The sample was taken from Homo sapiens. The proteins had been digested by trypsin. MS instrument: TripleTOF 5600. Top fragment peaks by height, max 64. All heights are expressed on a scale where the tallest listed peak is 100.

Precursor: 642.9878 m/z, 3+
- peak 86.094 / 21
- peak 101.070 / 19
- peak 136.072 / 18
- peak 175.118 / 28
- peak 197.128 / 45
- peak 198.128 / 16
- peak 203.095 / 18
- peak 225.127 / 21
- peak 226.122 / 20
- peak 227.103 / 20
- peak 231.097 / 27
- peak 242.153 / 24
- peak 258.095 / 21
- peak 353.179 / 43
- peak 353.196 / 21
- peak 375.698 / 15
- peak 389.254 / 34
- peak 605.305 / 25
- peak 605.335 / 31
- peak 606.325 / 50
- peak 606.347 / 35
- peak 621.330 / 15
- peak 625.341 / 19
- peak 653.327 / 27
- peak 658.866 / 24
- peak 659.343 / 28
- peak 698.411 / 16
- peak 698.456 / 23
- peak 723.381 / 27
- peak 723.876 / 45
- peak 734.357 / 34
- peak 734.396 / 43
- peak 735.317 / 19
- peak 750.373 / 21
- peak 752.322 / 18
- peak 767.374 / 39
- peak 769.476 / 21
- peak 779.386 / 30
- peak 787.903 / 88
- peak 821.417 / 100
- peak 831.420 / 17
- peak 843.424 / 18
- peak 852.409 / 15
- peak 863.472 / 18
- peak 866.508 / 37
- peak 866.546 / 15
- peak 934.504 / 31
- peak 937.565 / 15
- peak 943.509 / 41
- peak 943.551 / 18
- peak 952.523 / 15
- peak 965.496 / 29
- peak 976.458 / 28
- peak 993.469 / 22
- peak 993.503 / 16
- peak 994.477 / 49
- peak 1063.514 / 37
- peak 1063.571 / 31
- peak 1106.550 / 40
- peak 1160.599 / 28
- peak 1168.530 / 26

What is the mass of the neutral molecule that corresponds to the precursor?
The m/z less the proton mass (1.00728), all multiplied by 3, is 1925.942 Da.

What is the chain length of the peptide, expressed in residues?
The peptide has 16 residues.

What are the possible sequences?
(-17.03)-QLQEERPELSESELTR [high, 99%]

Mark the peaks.
Imm-L/I = 86.094, y1 = 175.118, a2 = 197.128, b2 = 225.127, b3 = 353.179, y3 = 389.254, y5 = 605.335, y12++ = 723.381, y6 = 734.357, b6 = 767.374, y13-NH3++ = 779.386, y13++ = 787.903, y7 = 821.417, y14-NH3++ = 843.424, y8 = 934.504, b8-NH3 = 976.458, b8 = 993.469, y9 = 1063.514, b9 = 1106.550, y10 = 1160.599

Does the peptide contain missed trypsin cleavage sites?
None were missed.

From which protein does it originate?
Nucleolar transcription factor 1 (UBTF, P17480), residues 424 to 439.

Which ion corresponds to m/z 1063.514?
mz=1063.514; ion=y9; description=the last 9 residues (ELSESELTR), charge 1+